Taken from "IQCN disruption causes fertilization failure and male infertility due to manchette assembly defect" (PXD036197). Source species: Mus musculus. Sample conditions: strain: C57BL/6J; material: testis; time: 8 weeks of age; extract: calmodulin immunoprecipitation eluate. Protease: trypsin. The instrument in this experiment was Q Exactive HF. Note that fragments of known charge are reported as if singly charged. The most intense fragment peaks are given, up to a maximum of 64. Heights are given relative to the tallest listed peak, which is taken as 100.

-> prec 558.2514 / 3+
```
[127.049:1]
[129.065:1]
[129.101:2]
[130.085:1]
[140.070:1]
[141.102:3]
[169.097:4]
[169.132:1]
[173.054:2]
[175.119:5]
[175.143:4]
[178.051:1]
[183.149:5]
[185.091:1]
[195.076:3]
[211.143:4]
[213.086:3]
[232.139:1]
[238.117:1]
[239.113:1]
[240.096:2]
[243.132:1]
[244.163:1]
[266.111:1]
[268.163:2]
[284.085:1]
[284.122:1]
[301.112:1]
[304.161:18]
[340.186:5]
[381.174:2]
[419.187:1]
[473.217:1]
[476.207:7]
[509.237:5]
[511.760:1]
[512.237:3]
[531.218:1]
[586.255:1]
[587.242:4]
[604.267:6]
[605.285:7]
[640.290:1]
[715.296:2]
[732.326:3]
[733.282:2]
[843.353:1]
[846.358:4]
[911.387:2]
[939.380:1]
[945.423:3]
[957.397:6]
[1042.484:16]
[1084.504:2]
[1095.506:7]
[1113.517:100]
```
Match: ETAPLEGDQQQGDER
Confidence: 90%
Theoretical neutral mass: 1671.7336 Da | Intensity explained: 25% | Bond coverage: 6 of 14 | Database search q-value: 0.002 | Taxon: Mus musculus | Observed mass: 1671.732 Da | Order taken from the database: E1-Q9
Annotated peaks:
175.119 → y1+
213.086 → b2-H2O+
284.122 → b3-H2O+
301.112 → internal GDQ
304.161 → y2+
340.186 → internal PLE
381.174 → b4-H2O+
419.187 → y3+
476.207 → y4+
512.237 → internal PLEGD
586.255 → y5-H2O+
587.242 → y5-NH3+
604.267 → y5+
640.290 → internal PLEGDQ
715.296 → y6-NH3+
732.326 → y6+
843.353 → y7-NH3+
957.397 → y8-H2O+